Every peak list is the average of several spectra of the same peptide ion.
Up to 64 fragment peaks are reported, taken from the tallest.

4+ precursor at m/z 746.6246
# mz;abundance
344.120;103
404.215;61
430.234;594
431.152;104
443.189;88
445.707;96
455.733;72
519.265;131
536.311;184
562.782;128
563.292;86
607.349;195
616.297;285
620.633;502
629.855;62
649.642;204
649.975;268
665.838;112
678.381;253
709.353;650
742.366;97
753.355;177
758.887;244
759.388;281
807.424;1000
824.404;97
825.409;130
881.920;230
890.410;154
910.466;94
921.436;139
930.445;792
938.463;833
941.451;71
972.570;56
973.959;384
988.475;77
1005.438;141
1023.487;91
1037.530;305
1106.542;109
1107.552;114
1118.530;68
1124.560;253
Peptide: TALHLAAEMVSPDMVSVLLDHHADPSAR, 0.99
PTMs: none | Formula: C128H207N37O41S2 | Share of listed intensity explained: 95% | Backbone bonds with an ion: 18 of 27 | Order not shown by the fragments: T1-L5, V17-L18, A23-D24, P25-R28
Peak annotations: 807.424 b8 | 938.463 b9 | 930.445 y17++ | 709.353 y13++ | 430.234 y4 | 620.633 y17+++ | 973.959 y18++ | 1037.530 b10 | 616.297 y6 | 759.388 y14++ iso1 | 649.975 y18+++ iso1 | 678.381 b7 | 1124.560 b11 | 758.887 y14++ | 881.920 y16++ | 649.642 y18+++ | 607.349 b6 | 536.311 b5 | 753.355 y7 | 890.410 y8 | 1005.438 y9 | 921.436 y17-H2O++ | 519.265 b10++ | 562.782 b11++ | 1107.552 b11-H2O iso1 | 665.838 y12++ | 1106.542 b11-H2O | 431.152 int. SPDM | 344.120 int. PDM | 824.404 y15++ | 742.366 parent-NH3++++ | 445.707 y8++ | 910.466 a9 | 1023.487 y19++ | 443.189 int. PDMV | 563.292 b11++ iso1 | 1118.530 y10 | 404.215 b8++

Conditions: The specimen is from Zea mays. The fragments were produced by CID.